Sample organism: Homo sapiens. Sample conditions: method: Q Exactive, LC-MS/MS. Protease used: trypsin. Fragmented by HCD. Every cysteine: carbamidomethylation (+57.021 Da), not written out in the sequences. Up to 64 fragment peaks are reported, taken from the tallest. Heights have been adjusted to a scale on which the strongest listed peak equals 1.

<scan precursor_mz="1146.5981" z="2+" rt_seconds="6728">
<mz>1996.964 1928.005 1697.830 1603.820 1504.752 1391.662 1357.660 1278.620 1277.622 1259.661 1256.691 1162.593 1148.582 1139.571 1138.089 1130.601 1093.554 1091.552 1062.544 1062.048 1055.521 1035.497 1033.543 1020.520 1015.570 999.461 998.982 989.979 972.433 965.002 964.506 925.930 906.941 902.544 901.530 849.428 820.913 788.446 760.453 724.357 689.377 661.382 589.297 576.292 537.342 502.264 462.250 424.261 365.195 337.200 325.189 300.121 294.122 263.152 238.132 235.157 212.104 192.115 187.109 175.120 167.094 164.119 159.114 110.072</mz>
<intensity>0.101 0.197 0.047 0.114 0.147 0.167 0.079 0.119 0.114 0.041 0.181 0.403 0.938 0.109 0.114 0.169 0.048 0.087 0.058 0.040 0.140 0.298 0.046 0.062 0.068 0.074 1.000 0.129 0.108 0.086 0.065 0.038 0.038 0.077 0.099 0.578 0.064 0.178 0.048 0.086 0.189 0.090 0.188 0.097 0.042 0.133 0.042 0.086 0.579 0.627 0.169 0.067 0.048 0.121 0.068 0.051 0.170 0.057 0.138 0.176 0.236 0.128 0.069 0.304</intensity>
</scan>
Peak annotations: y1+ = 175.12, y4+ = 502.26, y5+ = 589.30, y9+ = 1020.52, y10+ = 1091.55, y11+ = 1162.59, y12+ = 1277.62, y13+ = 1391.66, y14+ = 1504.75, y15+ = 1603.82, y18+ = 1928.01, y18++ = 964.51, b4+ = 365.20, b5+ = 462.25, b6+ = 576.29, b7+ = 689.38, b8+ = 788.45, b9+ = 901.53, b10+ = 1015.57, b11+ = 1130.60, a4+ = 337.20, a7+ = 661.38, a8+ = 760.45, prec-NH3++ = 1138.09, int. PNI = 325.19, int. PNIV = 424.26, int. PNIVI = 537.34, immonium H = 110.07, y18++ M+1 = 965.00, y12+ M+1 = 1278.62
First choice: VAGHPNIVINN[Deamidated]AAGNFISPTER (secure)
Modified residues: deamidation on N11
Formula: C100H158N30O32
Error: +6.9 ppm
Share of listed intensity explained: 48%
Bond coverage: 13 of 21
Taxon: Homo sapiens
Stretches of unproven order: V1-H4, G14-I17, P19-E21